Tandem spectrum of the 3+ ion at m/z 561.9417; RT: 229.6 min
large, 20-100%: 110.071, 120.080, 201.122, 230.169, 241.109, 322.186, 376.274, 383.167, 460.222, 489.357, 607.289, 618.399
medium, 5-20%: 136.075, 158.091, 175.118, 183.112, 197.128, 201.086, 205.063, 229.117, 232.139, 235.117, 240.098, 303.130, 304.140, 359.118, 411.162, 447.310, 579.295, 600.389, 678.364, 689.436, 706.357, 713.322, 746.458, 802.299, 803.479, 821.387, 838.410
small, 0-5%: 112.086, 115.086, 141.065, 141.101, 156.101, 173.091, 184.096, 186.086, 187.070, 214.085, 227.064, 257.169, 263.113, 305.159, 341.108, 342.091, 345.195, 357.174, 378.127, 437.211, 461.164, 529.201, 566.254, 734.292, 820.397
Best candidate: DLQDDFM[Oxidation]GGAEIK[TMT6plex], 99%
Molecular formula: C69[13C]4H115N16[15N]O26S
Calculated monoisotopic mass: 1682.8024 Da
Precursor mass error: +0.5 ppm
Bonds covered: 9 of 12
Source protein: Elongation factor Tu, chloroplastic (CHLRE_12g516200v5, A8JHX9)
Location: 546-558
Protein's organism: Chlamydomonas reinhardtii
Peak annotations: {"376.274": "y1", "201.122": "a2", "489.357": "y2", "120.080": "imm. F", "230.169": "cleaved tag", "618.399": "y3", "803.479": "y6", "229.117": "b2", "689.436": "y4", "600.389": "y3-H2O", "746.458": "y5", "359.118": "int QDD", "357.174": "b3", "378.127": "int DDF", "734.292": "b6", "186.086": "int GGA"}

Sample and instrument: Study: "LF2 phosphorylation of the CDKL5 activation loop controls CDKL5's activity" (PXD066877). Taxonomy: Chlamydomonas reinhardtii. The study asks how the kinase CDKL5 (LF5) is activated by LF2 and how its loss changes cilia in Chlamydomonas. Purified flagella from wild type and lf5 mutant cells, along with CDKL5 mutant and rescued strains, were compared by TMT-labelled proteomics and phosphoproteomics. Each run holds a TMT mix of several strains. Sample details: method: TMT 6-plex, Q Exactive Plus. The protein sample was treated with trypsin for digestion. Fragmentation was carried out by HCD.